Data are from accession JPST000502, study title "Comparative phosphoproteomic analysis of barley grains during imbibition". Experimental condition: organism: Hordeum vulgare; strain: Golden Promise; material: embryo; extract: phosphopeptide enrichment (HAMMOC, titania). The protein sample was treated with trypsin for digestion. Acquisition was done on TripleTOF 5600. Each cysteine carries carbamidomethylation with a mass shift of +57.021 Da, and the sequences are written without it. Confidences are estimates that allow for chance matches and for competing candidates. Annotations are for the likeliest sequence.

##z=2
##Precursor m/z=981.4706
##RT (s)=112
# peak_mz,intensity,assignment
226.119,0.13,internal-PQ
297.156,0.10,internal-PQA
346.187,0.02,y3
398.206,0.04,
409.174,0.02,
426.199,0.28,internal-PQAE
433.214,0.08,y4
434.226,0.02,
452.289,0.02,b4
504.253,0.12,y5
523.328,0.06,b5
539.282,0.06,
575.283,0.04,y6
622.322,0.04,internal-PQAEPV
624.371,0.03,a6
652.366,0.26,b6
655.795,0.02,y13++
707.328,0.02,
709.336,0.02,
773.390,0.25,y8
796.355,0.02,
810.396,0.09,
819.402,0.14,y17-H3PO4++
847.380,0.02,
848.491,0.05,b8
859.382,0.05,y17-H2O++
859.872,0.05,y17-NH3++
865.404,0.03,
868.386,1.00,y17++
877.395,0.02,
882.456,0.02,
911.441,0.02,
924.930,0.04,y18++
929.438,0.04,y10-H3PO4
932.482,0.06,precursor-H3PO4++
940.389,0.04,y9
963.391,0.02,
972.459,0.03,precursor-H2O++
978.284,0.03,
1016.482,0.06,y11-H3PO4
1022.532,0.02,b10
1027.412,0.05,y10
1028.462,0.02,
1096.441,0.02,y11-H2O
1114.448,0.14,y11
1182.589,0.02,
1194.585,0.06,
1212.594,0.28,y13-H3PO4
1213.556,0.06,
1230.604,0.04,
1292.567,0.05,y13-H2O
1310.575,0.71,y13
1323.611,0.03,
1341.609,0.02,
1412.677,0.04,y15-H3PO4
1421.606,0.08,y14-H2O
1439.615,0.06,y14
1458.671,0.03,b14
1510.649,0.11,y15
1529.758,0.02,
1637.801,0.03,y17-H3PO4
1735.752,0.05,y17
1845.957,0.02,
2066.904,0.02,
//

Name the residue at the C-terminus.
The residue is arginine (R).

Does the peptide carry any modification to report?
Yes. What should be reported: phosphorylation on S11.

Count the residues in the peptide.
Its length is 19 residues.

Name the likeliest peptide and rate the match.
ILPQAEPVSSS[Phospho]PTAASGNR (confidence 98%)

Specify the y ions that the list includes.
y3, y4, y5, y6, y8, y9, y10, y11, y13, y14, y15, y17 and y18.

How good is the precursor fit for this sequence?
The mass error is +0.6 ppm, as the calculated m/z is 981.4700.

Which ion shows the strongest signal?
The signal at m/z 868.386 corresponds to y17++, namely the last 17 residues (PQAEPVSSSPTAASGNR), charge 2+.

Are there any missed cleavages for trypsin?
None.